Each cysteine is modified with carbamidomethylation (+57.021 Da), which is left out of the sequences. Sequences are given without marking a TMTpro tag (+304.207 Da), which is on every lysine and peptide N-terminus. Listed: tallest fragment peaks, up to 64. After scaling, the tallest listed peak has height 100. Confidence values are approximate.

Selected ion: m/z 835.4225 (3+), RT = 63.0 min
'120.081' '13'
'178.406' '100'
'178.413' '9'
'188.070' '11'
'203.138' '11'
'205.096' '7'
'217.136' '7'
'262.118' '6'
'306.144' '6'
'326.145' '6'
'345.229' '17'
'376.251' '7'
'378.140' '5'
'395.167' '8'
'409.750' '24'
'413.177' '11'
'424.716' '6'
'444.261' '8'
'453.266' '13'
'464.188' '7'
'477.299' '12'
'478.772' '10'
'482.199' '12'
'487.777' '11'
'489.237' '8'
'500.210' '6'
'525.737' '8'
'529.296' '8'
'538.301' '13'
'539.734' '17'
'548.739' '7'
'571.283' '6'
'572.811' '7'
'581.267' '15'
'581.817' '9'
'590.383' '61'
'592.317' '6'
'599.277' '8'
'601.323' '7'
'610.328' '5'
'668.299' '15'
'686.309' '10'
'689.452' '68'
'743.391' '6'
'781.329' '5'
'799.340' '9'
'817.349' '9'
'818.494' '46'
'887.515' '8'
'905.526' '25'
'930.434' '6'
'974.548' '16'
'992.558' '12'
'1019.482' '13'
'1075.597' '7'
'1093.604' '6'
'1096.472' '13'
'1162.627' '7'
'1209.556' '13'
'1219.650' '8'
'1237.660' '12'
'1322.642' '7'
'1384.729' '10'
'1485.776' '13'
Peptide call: ATLVESSTSGFTPGGGGSSVSMIA
Conf.: 0.99
Alternatives: n/a
Modified residues: only the fixed ones; Molecular formula: C100[13C]7H175N25[15N]2O39S; Precursor mass error: +0.8 ppm; Share of listed intensity explained: 45%; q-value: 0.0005; Observed mass: 2503.246 Da; Termini: one end was not made by the enzyme; Residues the ladder does not order: S9-G10, P13-M22, I23-A24
Assigned peaks:
120.08  F immonium
203.14  y2
205.10  int. GF
306.14  int. GFT
326.15  int. PGGGG
376.25  b1
413.18  int. PGGGGS
477.30  b2
590.38  b3
689.45  b4
818.49  b5
887.52  b6-H2O
905.53  b6
974.55  b7-H2O
992.56  b7
1019.48  y12
1075.60  b8-H2O
1093.60  b8
1162.63  b9-H2O
1219.65  b10-H2O
1237.66  b10
1384.73  b11
1485.78  b12

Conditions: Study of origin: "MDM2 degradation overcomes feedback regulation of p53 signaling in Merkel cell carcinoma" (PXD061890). Sample source (organism): Homo sapiens. Digest: trypsin. Note that the data were acquired on Orbitrap Fusion Lumos with HCD fragmentation.